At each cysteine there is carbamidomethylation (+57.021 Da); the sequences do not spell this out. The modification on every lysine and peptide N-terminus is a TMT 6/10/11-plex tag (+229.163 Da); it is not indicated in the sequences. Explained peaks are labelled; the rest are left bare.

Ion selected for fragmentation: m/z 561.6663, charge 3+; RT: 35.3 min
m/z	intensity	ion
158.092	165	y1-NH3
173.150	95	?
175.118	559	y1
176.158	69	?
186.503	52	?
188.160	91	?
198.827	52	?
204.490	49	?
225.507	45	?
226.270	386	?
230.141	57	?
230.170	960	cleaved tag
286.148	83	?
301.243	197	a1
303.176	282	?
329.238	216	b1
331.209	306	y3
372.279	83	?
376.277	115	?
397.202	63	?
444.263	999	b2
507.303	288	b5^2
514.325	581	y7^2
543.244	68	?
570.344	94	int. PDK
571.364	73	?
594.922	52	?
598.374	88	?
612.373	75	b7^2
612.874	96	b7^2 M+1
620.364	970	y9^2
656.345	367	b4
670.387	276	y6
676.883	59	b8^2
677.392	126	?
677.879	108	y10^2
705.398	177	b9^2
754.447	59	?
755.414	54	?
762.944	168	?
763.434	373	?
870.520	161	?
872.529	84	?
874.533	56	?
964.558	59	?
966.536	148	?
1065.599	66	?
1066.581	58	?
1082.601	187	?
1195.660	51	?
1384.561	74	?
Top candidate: VDPDKPLEGVR
Reliability: 99%
Modifications: only the fixed ones | Chemical formula: C69[13C]8H129N17[15N]2O22 | Monoisotopic mass: 1681.9769 Da | From protein: Methenyltetrahydrofolate synthase domain-containing protein (MTHFSD, Q2M296) | Position in protein: 64-74 | Taxon: Homo sapiens

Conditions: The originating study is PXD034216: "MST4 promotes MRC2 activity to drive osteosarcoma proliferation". Sample species: Homo sapiens. Protease: trypsin. MS/MS on Orbitrap Fusion, fragmentation by HCD.